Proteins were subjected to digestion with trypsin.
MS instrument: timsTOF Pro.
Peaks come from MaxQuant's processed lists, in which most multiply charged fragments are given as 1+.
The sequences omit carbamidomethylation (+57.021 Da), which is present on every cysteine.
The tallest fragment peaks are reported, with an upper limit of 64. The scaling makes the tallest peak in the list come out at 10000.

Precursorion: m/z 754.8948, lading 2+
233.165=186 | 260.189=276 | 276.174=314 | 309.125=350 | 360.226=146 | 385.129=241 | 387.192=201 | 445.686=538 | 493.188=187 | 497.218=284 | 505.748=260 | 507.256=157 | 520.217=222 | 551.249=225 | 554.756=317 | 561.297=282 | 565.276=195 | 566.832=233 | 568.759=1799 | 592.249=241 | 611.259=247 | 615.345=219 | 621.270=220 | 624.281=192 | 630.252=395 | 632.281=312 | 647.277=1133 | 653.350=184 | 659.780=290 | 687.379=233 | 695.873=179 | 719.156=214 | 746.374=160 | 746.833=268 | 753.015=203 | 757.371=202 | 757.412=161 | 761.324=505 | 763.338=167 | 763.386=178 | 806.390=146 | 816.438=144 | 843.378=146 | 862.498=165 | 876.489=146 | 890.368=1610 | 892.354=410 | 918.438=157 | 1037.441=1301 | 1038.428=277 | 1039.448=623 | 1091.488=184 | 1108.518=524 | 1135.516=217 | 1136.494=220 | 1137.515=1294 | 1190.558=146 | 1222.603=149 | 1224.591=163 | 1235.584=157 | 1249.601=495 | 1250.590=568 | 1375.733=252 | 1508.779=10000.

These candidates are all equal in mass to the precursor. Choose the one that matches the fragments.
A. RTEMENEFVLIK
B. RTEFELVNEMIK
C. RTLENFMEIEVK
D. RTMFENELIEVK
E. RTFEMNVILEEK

RTEMENEFVLIK, listed as A.

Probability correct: 0.99
Peaks accounted for: 862.498 = y7; 387.192 = b3 +RTE; 647.277 = b5 +ME; 761.324 = b6 +N; 890.368 = b7 +E; 445.686 = b7 2+; 1037.441 = b8 +F; 1136.494 = b9 +V; 568.759 = b9 2+; 1249.601 = b10 +L; 630.252 = b5-NH3; 746.374 = prec-NH3 2+; 1508.779 = prec; 360.226 = int(FVL)